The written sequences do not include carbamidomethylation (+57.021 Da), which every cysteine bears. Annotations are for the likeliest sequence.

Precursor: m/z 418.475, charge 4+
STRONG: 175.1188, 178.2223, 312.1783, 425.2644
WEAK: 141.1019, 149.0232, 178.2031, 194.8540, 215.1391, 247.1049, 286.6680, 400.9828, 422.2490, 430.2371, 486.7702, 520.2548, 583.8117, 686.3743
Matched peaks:
| m/z | ion |
|---|---|
| 175.1188 | y1 |
| 312.1783 | y2 |
| 425.2644 | y3 |
| 286.6680 | y4^2 |
| 686.3743 | y5 |
| 583.8117 | y8^2 |
| 215.1391 | a2 |
Best candidate: IEYVHTK[+114.0429]NFIHR, probability 0.65 / IEYVHTK[+114.0429]NFLHR, probability 0.30
I/L variants: identical fragment masses.

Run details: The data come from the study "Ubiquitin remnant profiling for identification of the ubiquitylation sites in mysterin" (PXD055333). organism=Homo sapiens. Recorded for this sample: strain: HEK293T; material: cells; genotype: mysterin RING finger and RZ finger mutant (H4014N/H4509A) overexpression; extract: K-ε-GG ubiquitin remnant peptide enrichment. Cleaved with trypsin. The measurements used Orbitrap Fusion Lumos as the mass spectrometer and HCD for fragmentation.